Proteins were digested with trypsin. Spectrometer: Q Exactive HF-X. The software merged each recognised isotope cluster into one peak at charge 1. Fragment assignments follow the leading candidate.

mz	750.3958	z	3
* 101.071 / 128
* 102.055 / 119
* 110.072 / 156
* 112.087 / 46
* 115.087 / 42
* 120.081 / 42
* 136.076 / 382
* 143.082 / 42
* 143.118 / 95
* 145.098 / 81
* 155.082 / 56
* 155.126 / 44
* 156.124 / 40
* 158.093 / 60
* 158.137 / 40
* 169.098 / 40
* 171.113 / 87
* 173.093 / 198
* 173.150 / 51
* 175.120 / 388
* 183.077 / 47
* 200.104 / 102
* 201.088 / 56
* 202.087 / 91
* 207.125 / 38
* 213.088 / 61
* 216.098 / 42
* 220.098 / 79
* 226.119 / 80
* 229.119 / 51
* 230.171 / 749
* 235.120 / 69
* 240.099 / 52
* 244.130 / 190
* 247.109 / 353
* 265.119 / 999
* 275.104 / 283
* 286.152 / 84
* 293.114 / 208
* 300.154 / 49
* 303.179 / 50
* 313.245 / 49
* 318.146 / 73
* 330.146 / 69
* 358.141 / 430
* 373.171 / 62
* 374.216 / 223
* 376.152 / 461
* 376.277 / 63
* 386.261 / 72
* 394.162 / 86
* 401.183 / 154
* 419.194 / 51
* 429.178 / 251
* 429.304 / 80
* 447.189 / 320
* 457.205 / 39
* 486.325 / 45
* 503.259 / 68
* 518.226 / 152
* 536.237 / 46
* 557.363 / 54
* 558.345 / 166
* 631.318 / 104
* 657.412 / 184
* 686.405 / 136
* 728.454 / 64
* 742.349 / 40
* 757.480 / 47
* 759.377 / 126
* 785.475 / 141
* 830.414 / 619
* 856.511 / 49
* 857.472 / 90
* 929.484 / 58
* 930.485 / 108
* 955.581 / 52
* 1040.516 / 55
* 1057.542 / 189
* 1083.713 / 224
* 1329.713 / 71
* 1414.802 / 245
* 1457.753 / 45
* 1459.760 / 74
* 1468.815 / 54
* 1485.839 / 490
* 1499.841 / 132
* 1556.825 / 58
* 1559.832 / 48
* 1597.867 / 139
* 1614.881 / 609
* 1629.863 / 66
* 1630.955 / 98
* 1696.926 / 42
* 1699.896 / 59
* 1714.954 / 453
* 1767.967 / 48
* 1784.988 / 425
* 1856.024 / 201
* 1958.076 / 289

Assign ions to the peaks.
{"175.120": "y1", "303.179": "y2", "374.216": "y3", "503.259": "y4", "631.318": "y5", "759.377": "y6", "830.414": "y7", "929.484": "y8", "1057.542": "y9", "1414.802": "y10", "1485.839": "y11", "1614.881": "y12", "857.472": "y13²⁺", "1784.988": "y14", "1856.024": "y15", "293.114": "b2", "394.162": "b3", "536.237": "b5", "158.093": "y1-NH3", "286.152": "y2-NH3", "742.349": "y6-NH3", "1040.516": "y9-NH3", "1468.815": "y11-NH3", "1597.867": "y12-NH3", "1696.926": "y13-NH3", "1767.967": "y14-NH3", "275.104": "b2-H2O", "376.152": "b3-H2O", "447.189": "b4-H2O", "518.226": "b5-H2O", "102.055": "a1", "265.119": "a2", "115.087": "AA-CO internal", "143.082": "AA internal", "143.118": "AV-CO internal", "145.098": "TA-CO internal", "155.082": "TA-H2O internal", "171.113": "AV internal", "173.093": "TA internal", "183.077": "EA-H2O internal", "200.104": "AQ internal", "201.088": "EA internal", "226.119": "TAA-H2O internal", "229.119": "VE internal", "244.130": "TAA internal", "300.154": "AVE internal", "429.304": "AK[TMT6plex] internal", "457.205": "AQQE internal", "486.325": "K[TMT6plex]Q internal", "557.363": "AK[TMT6plex]Q internal", "558.345": "EAK[TMT6plex] internal", "657.412": "VEAK[TMT6plex] internal", "686.405": "EAK[TMT6plex]Q internal", "101.071": "Imm-Q", "112.087": "Imm-R-NH3", "136.076": "Imm-Y", "230.171": "cleaved tag"}

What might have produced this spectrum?
EYTAAVEAK[TMT6plex]QVAQQEAQR
Reliability: near certain

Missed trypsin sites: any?
1: after K9.